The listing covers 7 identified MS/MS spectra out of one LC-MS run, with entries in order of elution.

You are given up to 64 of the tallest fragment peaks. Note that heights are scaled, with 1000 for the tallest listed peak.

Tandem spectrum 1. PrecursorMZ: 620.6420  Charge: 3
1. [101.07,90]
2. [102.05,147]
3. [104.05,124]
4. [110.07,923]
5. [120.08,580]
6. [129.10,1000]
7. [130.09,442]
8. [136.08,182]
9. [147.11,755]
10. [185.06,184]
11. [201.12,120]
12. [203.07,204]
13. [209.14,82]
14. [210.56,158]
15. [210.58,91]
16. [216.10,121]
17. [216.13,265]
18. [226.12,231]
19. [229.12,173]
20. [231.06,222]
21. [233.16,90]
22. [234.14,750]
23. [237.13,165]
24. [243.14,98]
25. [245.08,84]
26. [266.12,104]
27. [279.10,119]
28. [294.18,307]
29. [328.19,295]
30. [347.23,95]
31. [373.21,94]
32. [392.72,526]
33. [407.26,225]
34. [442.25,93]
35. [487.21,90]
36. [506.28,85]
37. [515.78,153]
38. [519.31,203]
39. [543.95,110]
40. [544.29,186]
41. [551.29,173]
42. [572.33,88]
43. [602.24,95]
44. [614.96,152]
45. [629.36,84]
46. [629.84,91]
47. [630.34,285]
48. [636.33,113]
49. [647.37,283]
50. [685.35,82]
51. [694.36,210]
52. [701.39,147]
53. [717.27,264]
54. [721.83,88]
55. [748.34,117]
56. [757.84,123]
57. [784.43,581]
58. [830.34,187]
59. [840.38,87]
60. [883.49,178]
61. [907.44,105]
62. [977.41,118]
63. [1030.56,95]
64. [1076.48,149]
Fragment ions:
* 101.07 = imm Q
* 102.05 = imm E
* 110.07 = imm H
* 120.08 = imm F
* 129.10 = y1-H2O
* 130.09 = y1-NH3
* 147.11 = y1
* 201.12 = y4-NH3^2
* 203.07 = a2
* 209.14 = internal VH-CO
* 216.13 = y2-H2O
* 229.12 = internal DI
* 231.06 = b2
* 234.14 = y2
* 237.13 = internal VH
* 243.14 = internal NK
* 245.08 = internal ED
* 266.12 = internal HQ
* 347.23 = y3
* 373.21 = internal TAIS
* 392.72 = y7^2
* 442.25 = y8^2
* 487.21 = internal DNKE
* 515.78 = y9^2
* 519.31 = y5
* 543.95 = y14^3
* 544.29 = y14^3 iso1
* 572.33 = y10^2
* 602.24 = b5
* 614.96 = prec-NH3^3
* 629.36 = y6-H2O
* 629.84 = y11^2
* 630.34 = y6-NH3
* 647.37 = y6
* 685.35 = y12-H2O^2
* 694.36 = y12^2
* 717.27 = b6
* 721.83 = b12^2
* 748.34 = b13-H2O^2
* 784.43 = y7
* 830.34 = b7
* 883.49 = y8
* 977.41 = b8
* 1030.56 = y9
* 1076.48 = b9
Best hit: DDNKEDIFVHQTAISK
Match confidence: high
Mods: none | Chemical formula: C80H126N22O29 | Bonds covered: 13 of 15

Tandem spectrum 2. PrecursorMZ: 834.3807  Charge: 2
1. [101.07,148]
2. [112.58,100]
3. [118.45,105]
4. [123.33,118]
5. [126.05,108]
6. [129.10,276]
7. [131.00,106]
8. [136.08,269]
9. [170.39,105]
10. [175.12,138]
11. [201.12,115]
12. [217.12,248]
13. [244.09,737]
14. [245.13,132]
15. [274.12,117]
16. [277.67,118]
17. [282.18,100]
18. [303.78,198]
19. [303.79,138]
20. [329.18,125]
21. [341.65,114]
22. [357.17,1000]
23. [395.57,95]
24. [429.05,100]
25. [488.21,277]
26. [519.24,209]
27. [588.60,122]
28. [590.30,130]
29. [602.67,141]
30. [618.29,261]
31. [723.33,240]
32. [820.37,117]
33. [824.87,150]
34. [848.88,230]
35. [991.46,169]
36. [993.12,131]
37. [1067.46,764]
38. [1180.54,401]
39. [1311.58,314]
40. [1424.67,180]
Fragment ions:
* 101.07 = imm Q
* 129.10 = y1-H2O
* 201.12 = internal IS
* 244.09 = b2
* 245.13 = internal LM
* 329.18 = a3
* 357.17 = b3
* 488.21 = b4
* 519.24 = y4
* 723.33 = y6
* 1067.46 = y9
* 1180.54 = y10
* 1311.58 = y11
* 1424.67 = y12
Best hit: NELMISQEGFDQEK
Match confidence: fairly high
Mods: none | Chemical formula: C70H110N18O27S | Bonds covered: 6 of 13

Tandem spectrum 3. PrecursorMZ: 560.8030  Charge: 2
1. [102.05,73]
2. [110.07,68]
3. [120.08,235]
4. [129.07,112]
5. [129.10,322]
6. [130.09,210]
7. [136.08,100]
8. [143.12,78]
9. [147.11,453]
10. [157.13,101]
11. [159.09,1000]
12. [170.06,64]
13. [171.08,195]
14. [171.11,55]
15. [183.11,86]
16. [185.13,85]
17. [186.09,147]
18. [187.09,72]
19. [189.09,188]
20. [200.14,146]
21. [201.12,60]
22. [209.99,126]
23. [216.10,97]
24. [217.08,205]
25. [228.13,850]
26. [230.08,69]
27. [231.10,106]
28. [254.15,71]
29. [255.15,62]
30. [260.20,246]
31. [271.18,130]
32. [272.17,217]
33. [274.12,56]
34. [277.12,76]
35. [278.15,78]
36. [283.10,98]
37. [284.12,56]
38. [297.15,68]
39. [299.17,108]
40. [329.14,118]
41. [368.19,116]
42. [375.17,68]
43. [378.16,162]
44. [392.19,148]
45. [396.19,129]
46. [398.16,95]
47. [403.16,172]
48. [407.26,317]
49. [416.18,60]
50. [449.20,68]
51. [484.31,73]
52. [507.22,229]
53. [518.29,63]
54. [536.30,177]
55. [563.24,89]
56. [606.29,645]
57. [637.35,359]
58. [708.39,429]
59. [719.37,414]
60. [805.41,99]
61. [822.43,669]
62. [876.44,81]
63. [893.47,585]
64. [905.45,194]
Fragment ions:
* 102.05 = imm E
* 120.08 = imm F
* 129.10 = y1-H2O
* 130.09 = y1-NH3
* 143.12 = internal GL-CO
* 147.11 = y1
* 157.13 = internal LA-CO
* 171.11 = internal GL
* 185.13 = internal LA
* 186.09 = internal AN
* 200.14 = a3
* 228.13 = b3
* 231.10 = internal TE
* 260.20 = y2
* 271.18 = a4
* 277.12 = internal EF
* 299.17 = b4
* 378.16 = internal TEF
* 396.19 = b5-NH3
* 407.26 = y3
* 416.18 = internal NATE
* 449.20 = internal ATEF
* 518.29 = y4-H2O
* 536.30 = y4
* 637.35 = y5
* 708.39 = y6
* 805.41 = y7-NH3
* 822.43 = y7
* 876.44 = y8-NH3
* 893.47 = y8
Best hit: GGLANATEFLK
Match confidence: high
Mods: none | Chemical formula: C50H81N13O16 | Bonds covered: 8 of 10

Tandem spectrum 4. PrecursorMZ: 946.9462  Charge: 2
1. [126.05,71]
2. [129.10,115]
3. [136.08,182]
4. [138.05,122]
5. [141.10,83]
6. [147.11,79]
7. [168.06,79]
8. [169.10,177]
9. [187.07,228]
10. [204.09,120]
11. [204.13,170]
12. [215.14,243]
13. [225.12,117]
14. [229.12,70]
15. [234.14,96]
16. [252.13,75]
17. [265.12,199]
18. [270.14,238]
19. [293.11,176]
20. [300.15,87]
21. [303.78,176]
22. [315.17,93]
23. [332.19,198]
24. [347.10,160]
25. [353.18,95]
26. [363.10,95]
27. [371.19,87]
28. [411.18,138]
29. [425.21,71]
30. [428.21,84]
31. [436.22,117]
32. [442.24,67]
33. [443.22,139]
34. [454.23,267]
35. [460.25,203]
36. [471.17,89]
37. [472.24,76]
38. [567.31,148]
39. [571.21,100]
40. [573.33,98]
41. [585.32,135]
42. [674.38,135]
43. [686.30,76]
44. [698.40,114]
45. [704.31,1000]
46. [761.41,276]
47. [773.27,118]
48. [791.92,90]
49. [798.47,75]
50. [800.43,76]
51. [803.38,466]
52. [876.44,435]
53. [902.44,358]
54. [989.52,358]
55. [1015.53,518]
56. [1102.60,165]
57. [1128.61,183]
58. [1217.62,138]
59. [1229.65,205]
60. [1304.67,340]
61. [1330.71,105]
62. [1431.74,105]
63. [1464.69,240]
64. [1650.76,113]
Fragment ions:
* 129.10 = y1-H2O
* 147.11 = y1
* 204.13 = y2
* 215.14 = a2
* 225.12 = b2-H2O
* 300.15 = b3
* 315.17 = y3-NH3
* 332.19 = y3
* 347.10 = internal GEC[Carbamidomethyl]
* 363.10 = internal C[Carbamidomethyl]SD
* 411.18 = b4-H2O
* 442.24 = y4-H2O
* 443.22 = y4-NH3
* 460.25 = y4
* 571.21 = b5-H2O
* 573.33 = y5
* 674.38 = y6
* 761.41 = y7
* 773.27 = b7-H2O
* 876.44 = y8
* 989.52 = y9
* 1102.60 = y10
* 1217.62 = y11
* 1304.67 = y12
* 1464.69 = y13
* 1650.76 = y15
Best hit: ELGEC[Carbamidomethyl]SDLLDSTIQQGK
Match confidence: high
Mods: carbamidomethylation on C5 | Chemical formula: C77H129N21O32S | Bonds covered: 15 of 16
Probable co-eluting peptide: YEPATTTIIVVPDEESK (2+), giving y2 234.14, b2 293.11, y6 704.31, y7 803.38, y8 902.44, y9 1015.53, y10 1128.61, y11 1229.65, y12 1330.71

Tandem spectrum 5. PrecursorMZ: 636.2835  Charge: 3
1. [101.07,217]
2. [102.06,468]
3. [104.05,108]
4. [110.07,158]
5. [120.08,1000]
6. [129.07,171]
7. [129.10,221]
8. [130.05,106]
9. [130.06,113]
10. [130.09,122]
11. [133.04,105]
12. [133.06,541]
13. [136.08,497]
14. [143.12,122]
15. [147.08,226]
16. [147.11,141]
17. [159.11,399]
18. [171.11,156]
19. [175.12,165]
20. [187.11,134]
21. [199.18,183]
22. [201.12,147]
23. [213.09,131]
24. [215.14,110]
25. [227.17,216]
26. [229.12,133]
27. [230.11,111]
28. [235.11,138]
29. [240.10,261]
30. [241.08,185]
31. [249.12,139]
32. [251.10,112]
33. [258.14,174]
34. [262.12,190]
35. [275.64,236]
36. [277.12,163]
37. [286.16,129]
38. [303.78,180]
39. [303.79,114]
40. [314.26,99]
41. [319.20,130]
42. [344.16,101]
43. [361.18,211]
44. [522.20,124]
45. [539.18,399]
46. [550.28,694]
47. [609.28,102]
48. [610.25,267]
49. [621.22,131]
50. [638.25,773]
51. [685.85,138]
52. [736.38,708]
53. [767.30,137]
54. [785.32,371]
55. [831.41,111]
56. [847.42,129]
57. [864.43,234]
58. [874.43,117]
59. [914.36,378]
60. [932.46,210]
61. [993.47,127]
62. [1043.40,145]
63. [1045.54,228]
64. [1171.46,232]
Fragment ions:
* 101.07 = imm Q
* 102.06 = imm E
* 104.05 = imm M
* 110.07 = imm H
* 120.08 = imm F
* 159.11 = internal VS-CO
* 175.12 = y1
* 187.11 = internal VS
* 249.12 = internal FE-CO
* 275.64 = y4^2
* 277.12 = internal FE
* 361.18 = internal NVF
* 522.20 = b9^2
* 539.18 = b5
* 550.28 = y4
* 610.25 = a6
* 621.22 = b6-NH3
* 638.25 = b6
* 736.38 = y6
* 785.32 = b7
* 864.43 = y7
* 914.36 = b8
* 993.47 = y8
* 1043.40 = b9
* 1171.46 = b10
Best hit: DGHDNVFEEQVSPMFR
Match confidence: high
Mods: none | Chemical formula: C82H119N23O28S | Bonds covered: 8 of 15

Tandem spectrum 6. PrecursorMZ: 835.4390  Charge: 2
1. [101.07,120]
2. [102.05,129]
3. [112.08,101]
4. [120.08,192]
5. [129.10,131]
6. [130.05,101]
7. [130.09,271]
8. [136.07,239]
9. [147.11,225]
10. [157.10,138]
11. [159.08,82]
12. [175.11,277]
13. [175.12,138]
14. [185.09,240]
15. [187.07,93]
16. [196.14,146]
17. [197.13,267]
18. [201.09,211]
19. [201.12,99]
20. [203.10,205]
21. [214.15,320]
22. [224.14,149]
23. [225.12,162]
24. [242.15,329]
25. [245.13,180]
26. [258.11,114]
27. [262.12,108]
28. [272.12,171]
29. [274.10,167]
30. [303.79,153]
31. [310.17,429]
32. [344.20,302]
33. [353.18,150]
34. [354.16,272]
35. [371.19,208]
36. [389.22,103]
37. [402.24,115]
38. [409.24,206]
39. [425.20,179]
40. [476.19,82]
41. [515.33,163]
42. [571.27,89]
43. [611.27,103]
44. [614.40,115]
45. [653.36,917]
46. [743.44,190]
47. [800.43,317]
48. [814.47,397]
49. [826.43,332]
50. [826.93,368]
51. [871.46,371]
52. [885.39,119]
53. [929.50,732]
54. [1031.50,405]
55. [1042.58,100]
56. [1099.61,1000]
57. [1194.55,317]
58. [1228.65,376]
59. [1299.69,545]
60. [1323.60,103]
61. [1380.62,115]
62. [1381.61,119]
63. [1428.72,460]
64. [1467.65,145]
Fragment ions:
* 101.07 = a1
* 102.05 = imm E
* 159.08 = internal EG-CO
* 175.12 = y1
* 187.07 = internal EG
* 201.09 = internal EA
* 214.15 = a2
* 224.14 = b2-H2O
* 225.12 = b2-NH3
* 242.15 = b2
* 258.11 = internal AEG
* 353.18 = b3-H2O
* 354.16 = b3-NH3
* 371.19 = b3
* 402.24 = y3
* 425.20 = b4-NH3
* 515.33 = y4
* 571.27 = b5
* 611.27 = b6-NH3
* 614.40 = y5
* 743.44 = y6
* 814.47 = y7
* 826.43 = prec-H2O^2
* 826.93 = prec-NH3^2
* 929.50 = y8
* 1042.58 = y9
* 1099.61 = y10
* 1228.65 = y11
* 1299.69 = y12
* 1428.72 = y13
Best hit: QLEAEGIDAEVINLR
Match confidence: high
Mods: none | Chemical formula: C71H120N20O26 | Bonds covered: 12 of 14
Probable co-eluting peptide: TTSGEYC[Carbamidomethyl]AFPFVYK (2+), giving y1 147.11, b2 203.10, y2 310.17, y3 409.24, b5 476.19, y5 653.36, y6 800.43, y7 871.46, y8 1031.50, y9 1194.55, y10 1323.60, y11 1380.62, y12 1467.65

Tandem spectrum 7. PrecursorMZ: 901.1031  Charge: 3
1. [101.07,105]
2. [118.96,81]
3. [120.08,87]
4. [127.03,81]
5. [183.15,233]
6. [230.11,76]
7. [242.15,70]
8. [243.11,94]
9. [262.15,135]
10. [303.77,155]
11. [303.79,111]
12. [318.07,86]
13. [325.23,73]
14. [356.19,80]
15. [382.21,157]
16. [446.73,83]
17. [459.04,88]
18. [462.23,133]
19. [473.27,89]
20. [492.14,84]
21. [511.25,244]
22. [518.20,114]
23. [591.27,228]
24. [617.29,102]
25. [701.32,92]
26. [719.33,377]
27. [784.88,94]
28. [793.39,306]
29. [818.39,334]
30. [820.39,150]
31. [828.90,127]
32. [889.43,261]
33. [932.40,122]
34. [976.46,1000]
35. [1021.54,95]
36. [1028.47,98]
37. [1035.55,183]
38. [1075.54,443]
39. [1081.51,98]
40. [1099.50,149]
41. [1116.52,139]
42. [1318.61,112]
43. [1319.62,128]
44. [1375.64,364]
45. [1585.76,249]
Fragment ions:
* 101.07 = imm Q
* 120.08 = imm F
* 242.15 = internal LQ
* 243.11 = internal QN
* 262.15 = y2
* 356.19 = b3
* 382.21 = internal PIGN
* 462.23 = y4
* 511.25 = internal PIGNE
* 591.27 = y5
* 617.29 = b5
* 701.32 = y6-H2O
* 719.33 = y6
* 784.88 = y15-NH3^2
* 793.39 = y15^2
* 818.39 = y7
* 820.39 = y16-NH3^2
* 828.90 = y16^2
* 889.43 = y8
* 932.40 = b8
* 976.46 = y9
* 1028.47 = b9-NH3
* 1075.54 = y10
* 1099.50 = b10-NH3
* 1116.52 = b10
* 1318.61 = y12
* 1319.62 = y12 iso1
* 1375.64 = y13
* 1585.76 = y15
Best hit: NLQNFEADLAPIGNEVSAVQEEASR
Match confidence: high
Mods: none | Chemical formula: C114H181N33O43 | Bonds covered: 15 of 24

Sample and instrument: Biological source: Actinia fragacea. Conditions of this sample: extract: SDT buffer protein extract, trypsin digest. Proteins were cut into peptides with trypsin. For these measurements the instrument was Q Exactive HF and fragmentation was done by HCD.